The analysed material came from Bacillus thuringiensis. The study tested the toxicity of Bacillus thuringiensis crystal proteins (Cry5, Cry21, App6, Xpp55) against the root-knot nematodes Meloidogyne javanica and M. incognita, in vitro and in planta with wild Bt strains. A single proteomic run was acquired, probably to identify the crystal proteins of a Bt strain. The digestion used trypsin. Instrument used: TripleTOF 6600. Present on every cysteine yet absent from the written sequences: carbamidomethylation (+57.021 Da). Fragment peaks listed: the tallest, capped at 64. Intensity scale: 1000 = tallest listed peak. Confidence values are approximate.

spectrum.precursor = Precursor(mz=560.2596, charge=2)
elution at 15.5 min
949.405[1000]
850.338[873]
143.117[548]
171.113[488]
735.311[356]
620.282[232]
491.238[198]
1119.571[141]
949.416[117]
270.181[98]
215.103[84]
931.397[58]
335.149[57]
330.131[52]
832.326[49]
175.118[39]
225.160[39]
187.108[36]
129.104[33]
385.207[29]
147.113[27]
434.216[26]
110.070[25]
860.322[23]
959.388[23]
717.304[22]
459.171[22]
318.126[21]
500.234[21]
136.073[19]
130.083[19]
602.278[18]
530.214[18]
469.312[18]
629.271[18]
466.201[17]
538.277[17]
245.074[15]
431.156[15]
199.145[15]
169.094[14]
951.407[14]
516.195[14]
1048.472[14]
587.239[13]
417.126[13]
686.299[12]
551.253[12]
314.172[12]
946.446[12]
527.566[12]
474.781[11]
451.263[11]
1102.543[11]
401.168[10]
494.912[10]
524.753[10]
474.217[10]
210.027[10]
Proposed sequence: AVVDDEGVCR [0.99]
PTMs: only the fixed ones; Elemental formula: C44H74N14O18S; Share of listed intensity explained: 87%; Bond coverage: 9 of 9; Order not fixed by the main ion series: none
Interpreted peaks:
a2	143.12
b2	171.11
y1	175.12
internal VD-CO	187.11
internal VV	199.15
internal VD	215.10
b3	270.18
internal VVD	314.17
y2-NH3	318.13
internal VDD	330.13
y2	335.15
b4	385.21
internal DEGV	401.17
internal DDEG	417.13
y3	434.22
internal VDDE	459.17
y8-H2O++	466.20
y4-NH3	474.22
y4	491.24
b5	500.23
precursor-H2O++	551.25
y5-H2O	602.28
y5	620.28
b6	629.27
b7	686.30
y6-H2O	717.30
y6	735.31
y7-H2O	832.33
y7	850.34
y8-H2O	931.40
y8	949.41
y9	1048.47